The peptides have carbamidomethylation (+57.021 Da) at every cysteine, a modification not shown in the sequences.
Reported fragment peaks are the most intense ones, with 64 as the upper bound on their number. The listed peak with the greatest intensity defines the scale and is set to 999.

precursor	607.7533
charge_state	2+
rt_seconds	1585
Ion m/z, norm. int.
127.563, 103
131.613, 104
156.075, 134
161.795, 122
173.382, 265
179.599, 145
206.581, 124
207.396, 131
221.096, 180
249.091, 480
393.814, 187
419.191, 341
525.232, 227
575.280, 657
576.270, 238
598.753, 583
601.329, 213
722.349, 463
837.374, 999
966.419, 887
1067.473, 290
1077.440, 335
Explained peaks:
419.19: y3
575.28: y5
722.35: y6
837.37: y7
966.42: y8
1067.47: y9
249.09: b2
525.23: y9-18^2
221.10: a2
598.75: p-18^2
Call: M(+15.99)TEDFGVEDR (confidence 0.99)
Molecular formula: C49H75N13O21S
Calculated monoisotopic mass: 1213.4921 Da
Precursor error: -0.1 ppm
Backbone bonds with an ion: 6 of 9
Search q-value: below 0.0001
Organism: Ferrimicrobium acidiphilum
Measured neutral mass: 1213.492 Da
Order taken from the database: G6-V7, E8-R10

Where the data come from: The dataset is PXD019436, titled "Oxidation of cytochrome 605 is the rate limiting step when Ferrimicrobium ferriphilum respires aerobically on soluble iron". Species of origin: Ferrimicrobium acidiphilum DSM 19497. The sample: strain: DSM 19497; material: cells. Proteins were digested with trypsin. Instrument = Orbitrap Fusion; fragmentation = HCD.